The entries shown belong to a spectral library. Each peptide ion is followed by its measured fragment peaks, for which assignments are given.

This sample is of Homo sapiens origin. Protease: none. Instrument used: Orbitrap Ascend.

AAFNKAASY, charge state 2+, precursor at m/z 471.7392
```
m/z=1014.548, I=12
m/z=871.439, I=3 [y8]
m/z=800.390, I=13 [y7]
m/z=799.445, I=39
m/z=783.374, I=3 [y7-NH3]
m/z=761.392, I=3 [b8]
m/z=744.421, I=2
m/z=743.402, I=4
m/z=725.362, I=4
m/z=705.304, I=100
m/z=702.394, I=27
m/z=674.363, I=5 [b7]
m/z=669.282, I=12
m/z=668.351, I=6
m/z=653.326, I=7 [y6]
m/z=619.321, I=3
m/z=605.341, I=23
m/z=603.327, I=3 [b6]
m/z=597.303, I=5
m/z=541.342, I=15
m/z=539.284, I=4 [y5]
m/z=532.289, I=6 [b5]
m/z=526.272, I=6
m/z=461.253, I=3
m/z=415.737, I=2
m/z=400.729, I=6
m/z=372.206, I=5
m/z=359.269, I=5
m/z=358.871, I=17
m/z=358.537, I=42
m/z=354.158, I=13
m/z=352.201, I=2
m/z=352.152, I=66
m/z=344.185, I=2
m/z=341.219, I=5
m/z=334.141, I=7
m/z=330.210, I=2
m/z=329.102, I=6
m/z=309.849, I=4
m/z=309.514, I=6
m/z=307.238, I=6
m/z=299.663, I=2
m/z=299.159, I=2
m/z=296.127, I=4
m/z=278.115, I=3
m/z=270.170, I=5
m/z=269.114, I=7 [y2]
m/z=228.159, I=3
m/z=223.107, I=2
m/z=219.134, I=5
m/z=211.133, I=4
m/z=203.139, I=2
m/z=201.124, I=2
m/z=197.137, I=2
m/z=182.081, I=9 [y1]
m/z=181.142, I=3
m/z=173.129, I=3
m/z=155.126, I=4
m/z=136.076, I=8 [immonium Y]
m/z=132.102, I=3
m/z=129.102, I=5
m/z=120.081, I=16 [immonium F]
m/z=115.087, I=8 [a2]
m/z=110.071, I=3
```
How sure: 99%

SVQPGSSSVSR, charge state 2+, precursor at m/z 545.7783
```
m/z=904.450, I=10 [y9]
m/z=887.423, I=5 [y9-NH3]
m/z=886.437, I=30 [y9-H2O]
m/z=869.413, I=2
m/z=851.403, I=2
m/z=776.390, I=100 [y8]
m/z=759.368, I=1 [y8-NH3]
m/z=758.380, I=1 [y8-H2O]
m/z=692.342, I=1
m/z=679.337, I=6 [y7]
m/z=622.316, I=2 [y6]
m/z=535.284, I=4 [y5]
m/z=448.251, I=3 [y4]
m/z=361.219, I=1 [y3]
m/z=315.166, I=7 [b3]
m/z=262.151, I=1 [y2]
m/z=209.092, I=2
m/z=187.108, I=6 [b2]
m/z=159.113, I=19 [a2]
```
How sure: 99%

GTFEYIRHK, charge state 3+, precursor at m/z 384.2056
```
m/z=1132.588, I=8
m/z=1114.581, I=21
m/z=992.532, I=62 [y7]
m/z=974.521, I=41 [y7-H2O]
m/z=958.489, I=7
m/z=864.440, I=27
m/z=847.423, I=3
m/z=845.464, I=62 [y6]
m/z=827.451, I=57 [y6-H2O]
m/z=819.362, I=9
m/z=809.443, I=22
m/z=717.365, I=8
m/z=716.421, I=100 [y5]
m/z=709.368, I=12
m/z=699.356, I=7
m/z=698.410, I=28
m/z=681.348, I=3
m/z=672.297, I=4
m/z=588.326, I=17
m/z=570.314, I=5 [int YIRH]
m/z=562.300, I=5 [int EYIR]
m/z=557.304, I=4
m/z=553.357, I=23 [y4]
m/z=544.289, I=4
m/z=535.347, I=5 [y4-H2O]
m/z=519.272, I=5
m/z=502.753, I=5 [b8++]
m/z=478.764, I=4
m/z=440.273, I=16 [y3]
m/z=433.256, I=10 [int YIR]
m/z=425.262, I=3
m/z=422.262, I=3 [y3-H2O]
m/z=410.186, I=3
m/z=367.197, I=60
m/z=366.213, I=20
m/z=328.203, I=9
m/z=324.229, I=3
m/z=323.170, I=4
m/z=311.146, I=4
m/z=284.172, I=5 [y2]
m/z=277.119, I=23 [int FE]
m/z=266.161, I=5 [y2-H2O]
m/z=265.119, I=5
m/z=261.155, I=32
m/z=261.134, I=4
m/z=249.124, I=46 [int TF]
m/z=247.108, I=4
m/z=231.113, I=4 [int TF-H2O]
m/z=221.129, I=13 [int TF-CO]
m/z=203.118, I=4
m/z=186.092, I=10
m/z=173.081, I=4
m/z=159.076, I=7 [b2]
m/z=155.070, I=4
m/z=147.113, I=7 [y1]
m/z=146.081, I=6
m/z=141.066, I=6 [b2-H2O]
m/z=136.076, I=15 [immonium Y]
m/z=133.086, I=6
m/z=130.086, I=13 [y1-NH3]
m/z=129.102, I=26 [y1-H2O]
m/z=120.081, I=98 [immonium F]
m/z=113.071, I=13
m/z=110.071, I=8 [immonium H]
```
How sure: 99%

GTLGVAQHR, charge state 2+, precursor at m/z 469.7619
```
m/z=938.525, I=77
m/z=920.515, I=26
m/z=903.488, I=7
m/z=885.478, I=6
m/z=881.507, I=7
m/z=863.490, I=3 [y8-H2O]
m/z=792.425, I=4
m/z=780.451, I=62 [y7]
m/z=774.416, I=3
m/z=756.406, I=4
m/z=739.379, I=2
m/z=711.379, I=2
m/z=693.357, I=6
m/z=675.347, I=2
m/z=667.364, I=100 [y6]
m/z=657.330, I=5
m/z=650.341, I=4 [y6-NH3]
m/z=640.310, I=2
m/z=639.325, I=1
m/z=623.348, I=8
m/z=610.342, I=23 [y5]
m/z=595.346, I=7
m/z=546.289, I=1
m/z=511.274, I=47 [y4]
m/z=494.297, I=2
m/z=494.248, I=3 [y4-NH3]
m/z=461.262, I=2
m/z=451.756, I=2
m/z=440.237, I=8 [y3]
m/z=430.231, I=2
m/z=428.249, I=1 [b5]
m/z=419.744, I=2
m/z=410.240, I=4 [b5-H2O]
m/z=400.255, I=3 [a5]
m/z=382.244, I=1
m/z=371.241, I=2
m/z=329.183, I=4 [b4]
m/z=315.166, I=2
m/z=311.172, I=3 [b4-H2O]
m/z=297.156, I=1
m/z=295.151, I=1 [y2-NH3]
m/z=283.176, I=1
m/z=268.129, I=1
m/z=265.129, I=1
m/z=261.155, I=5
m/z=256.140, I=2 [y4++]
m/z=254.150, I=7 [b3-H2O]
m/z=246.181, I=2
m/z=244.166, I=2 [a3]
m/z=226.155, I=3
m/z=198.087, I=1
m/z=187.144, I=3
m/z=182.081, I=4
m/z=175.119, I=7 [y1]
m/z=165.055, I=4
m/z=159.076, I=2 [b2]
m/z=147.113, I=7
m/z=141.066, I=2 [b2-H2O]
m/z=136.076, I=3
m/z=130.086, I=5
m/z=129.102, I=13
m/z=120.081, I=2
m/z=113.071, I=2
m/z=110.071, I=2 [immonium H]
```
How sure: 99%

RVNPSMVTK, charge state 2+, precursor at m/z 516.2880
```
m/z=1031.567, I=100 [prec]
m/z=1013.546, I=5
m/z=995.531, I=2
m/z=903.474, I=2
m/z=885.464, I=8 [b8]
m/z=857.469, I=2 [a8]
m/z=841.443, I=1
m/z=784.415, I=10 [b7]
m/z=771.391, I=2
m/z=756.420, I=6 [a7]
m/z=743.399, I=2
m/z=685.346, I=9 [b6]
m/z=667.335, I=1 [b6-H2O]
m/z=657.350, I=2 [a6]
m/z=554.305, I=2 [b5]
m/z=536.292, I=1 [b5-H2O]
m/z=507.779, I=1 [prec-NH3++]
m/z=248.161, I=5 [y2]
m/z=230.150, I=1 [y2-H2O]
m/z=147.113, I=3 [y1]
m/z=130.086, I=3 [y1-NH3]
m/z=129.102, I=5 [y1-H2O]
```
How sure: 99%

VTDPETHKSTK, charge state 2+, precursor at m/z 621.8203
```
m/z=1242.633, I=100 [prec]
m/z=1224.622, I=17
m/z=1206.613, I=3
m/z=1143.567, I=22 [y10]
m/z=1125.552, I=3 [y10-H2O]
m/z=1114.539, I=3
m/z=1096.522, I=2 [b10]
m/z=1042.518, I=35 [y9]
m/z=1024.498, I=5 [y9-H2O]
m/z=927.490, I=93 [y8]
m/z=909.474, I=13 [y8-H2O]
m/z=908.450, I=2 [b8]
m/z=830.438, I=3 [y7]
m/z=799.391, I=1
m/z=701.395, I=5 [y6]
m/z=600.346, I=2 [y5]
m/z=593.305, I=4 [int PETHK]
m/z=577.279, I=1
m/z=463.287, I=2 [y4]
m/z=446.239, I=1
m/z=335.193, I=3 [y3]
m/z=316.150, I=3 [b3]
m/z=298.140, I=8 [b3-H2O]
m/z=266.162, I=2 [int HK]
m/z=255.206, I=3
m/z=248.161, I=1 [y2]
m/z=227.103, I=1 [int PE]
m/z=201.124, I=3 [b2]
m/z=183.113, I=2 [b2-H2O]
m/z=173.129, I=4 [a2]
m/z=129.102, I=2 [y1-H2O]
```
How sure: 99%